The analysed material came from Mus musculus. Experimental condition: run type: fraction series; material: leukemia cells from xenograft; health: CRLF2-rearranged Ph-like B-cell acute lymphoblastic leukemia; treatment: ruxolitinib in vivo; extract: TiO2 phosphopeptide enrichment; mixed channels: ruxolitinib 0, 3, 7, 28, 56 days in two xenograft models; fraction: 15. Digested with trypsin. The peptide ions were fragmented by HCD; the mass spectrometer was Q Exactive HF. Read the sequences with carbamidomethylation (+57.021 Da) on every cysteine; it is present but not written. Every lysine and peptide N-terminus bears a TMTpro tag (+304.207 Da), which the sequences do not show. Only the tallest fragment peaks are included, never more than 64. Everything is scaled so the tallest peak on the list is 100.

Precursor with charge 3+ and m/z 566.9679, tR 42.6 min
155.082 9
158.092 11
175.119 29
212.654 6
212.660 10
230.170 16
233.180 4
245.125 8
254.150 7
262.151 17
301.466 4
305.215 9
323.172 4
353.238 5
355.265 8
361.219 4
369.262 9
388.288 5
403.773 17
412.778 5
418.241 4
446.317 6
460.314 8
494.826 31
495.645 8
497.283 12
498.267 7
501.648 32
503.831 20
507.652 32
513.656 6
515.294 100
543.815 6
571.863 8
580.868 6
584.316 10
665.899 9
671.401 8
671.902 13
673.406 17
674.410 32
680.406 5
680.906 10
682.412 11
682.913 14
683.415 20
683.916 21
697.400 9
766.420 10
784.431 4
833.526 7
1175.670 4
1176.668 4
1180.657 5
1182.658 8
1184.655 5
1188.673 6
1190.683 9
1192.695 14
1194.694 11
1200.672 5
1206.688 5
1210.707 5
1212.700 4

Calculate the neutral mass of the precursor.
Computed: 1697.882 Da. Method: (m/z − 1.00728) × 3.

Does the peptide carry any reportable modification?
Yes; phosphorylation on S2 and phosphorylation on S4.

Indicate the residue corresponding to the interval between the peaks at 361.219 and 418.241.
The observed gap, 57.022, agrees with the residue mass of glycine (G), 57.021.

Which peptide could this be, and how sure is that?
  KS[Phospho]LS[Phospho]PGVSR [0.99]

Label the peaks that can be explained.
y1+ = 175.119, y2+ = 262.151, y3+ = 361.219, y4+ = 418.241, y5+ = 515.294, b1++ = 369.262, y1-NH3+ = 158.092, y2-NH3+ = 245.125, y5-H2O+ = 497.283, y5-NH3+ = 498.267, y6-H3PO4+ = 584.316, y7-H3PO4+ = 697.400, b2-H3PO4++ = 403.773, b3-H3PO4++ = 460.314, b4-H3PO4++ = 543.815, internal-PGV = 254.150, cleaved tag = 305.215

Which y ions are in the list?
y1, y2, y3, y4 and y5.